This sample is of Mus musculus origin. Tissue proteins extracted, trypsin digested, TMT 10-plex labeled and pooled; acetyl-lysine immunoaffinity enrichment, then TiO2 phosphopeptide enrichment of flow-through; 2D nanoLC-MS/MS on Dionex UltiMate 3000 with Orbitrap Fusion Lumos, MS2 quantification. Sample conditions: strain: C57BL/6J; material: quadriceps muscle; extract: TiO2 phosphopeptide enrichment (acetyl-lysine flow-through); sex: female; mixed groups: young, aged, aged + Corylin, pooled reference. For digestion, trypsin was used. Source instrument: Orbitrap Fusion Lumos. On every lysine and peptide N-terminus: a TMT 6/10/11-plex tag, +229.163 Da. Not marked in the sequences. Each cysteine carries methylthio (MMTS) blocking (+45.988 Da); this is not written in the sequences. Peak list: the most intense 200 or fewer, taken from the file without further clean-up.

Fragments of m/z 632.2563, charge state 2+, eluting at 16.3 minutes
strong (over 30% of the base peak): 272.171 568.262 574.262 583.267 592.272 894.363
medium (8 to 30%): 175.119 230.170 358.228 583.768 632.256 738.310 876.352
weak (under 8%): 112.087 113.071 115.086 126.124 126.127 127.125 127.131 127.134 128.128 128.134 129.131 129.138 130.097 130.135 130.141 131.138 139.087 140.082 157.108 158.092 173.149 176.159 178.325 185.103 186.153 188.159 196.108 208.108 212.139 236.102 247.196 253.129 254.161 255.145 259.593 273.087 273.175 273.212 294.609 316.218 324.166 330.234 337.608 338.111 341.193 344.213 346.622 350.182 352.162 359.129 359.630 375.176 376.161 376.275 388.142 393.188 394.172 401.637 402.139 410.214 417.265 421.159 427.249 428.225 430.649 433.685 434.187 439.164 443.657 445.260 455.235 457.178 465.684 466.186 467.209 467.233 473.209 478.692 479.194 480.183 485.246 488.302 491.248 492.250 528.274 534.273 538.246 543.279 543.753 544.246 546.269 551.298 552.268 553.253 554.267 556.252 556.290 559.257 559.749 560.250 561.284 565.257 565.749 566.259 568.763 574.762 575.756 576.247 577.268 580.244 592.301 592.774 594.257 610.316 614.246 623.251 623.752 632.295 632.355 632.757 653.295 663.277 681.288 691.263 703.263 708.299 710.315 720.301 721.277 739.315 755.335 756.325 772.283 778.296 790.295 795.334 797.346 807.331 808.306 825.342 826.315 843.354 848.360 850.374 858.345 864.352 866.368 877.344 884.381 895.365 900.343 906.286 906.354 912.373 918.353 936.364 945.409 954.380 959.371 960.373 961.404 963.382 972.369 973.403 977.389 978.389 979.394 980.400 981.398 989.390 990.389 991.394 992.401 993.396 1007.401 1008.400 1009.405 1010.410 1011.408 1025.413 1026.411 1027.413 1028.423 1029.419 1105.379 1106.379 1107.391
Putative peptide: QSCSGSS[Phospho]PR 0.99
Mods: phosphorylation on S7; Molecular formula: C42[13C]4H80N14[15N]O20PS2; Theoretical neutral mass: 1262.4988 Da; Error: -0.6 ppm; Explained intensity: 49%; Bonds covered: 8 of 8; Species: Mus musculus; Order not shown by the fragments: none
Fragment matches:
R-NH3 immonium 112.087
tag reporter 126.124
tag reporter 126.127
tag reporter 127.125
tag reporter 127.131
tag reporter 127.134
tag reporter 128.128
tag reporter 128.134
tag reporter 129.131
tag reporter 129.138
tag reporter 130.135
tag reporter 130.141
tag reporter 131.138
y1-H2O 157.108
y1-NH3 158.092
y1 175.119
cleaved tag 230.170
y2-H2O 254.161
y2-NH3 255.145
y2 272.171
y2 13C 273.175
a1 330.234
y3-H3PO4 341.193
b1 358.228
a2 417.265
y3-H2O 421.159
b2-H2O 427.249
y4-H3PO4 428.225
b2 445.260
y5-H3PO4 485.246
b3-H2O 576.247
prec-H3PO4++ 583.267
prec-H3PO4++ 13C 583.768
b3 594.257
prec-H2O++ 623.251
prec-H2O++ 13C 623.752
prec++ 632.256
prec++ 13C 632.757
a4 653.295
b4-H2O 663.277
b4 681.288
a5 710.315
b5-H2O 720.301
b5-NH3 721.277
b5 738.310
b5 13C 739.315
a6 797.346
b6-H2O 807.331
b6 825.342
b7-H3PO4 894.363
b7-H3PO4 13C 895.365
y8 906.286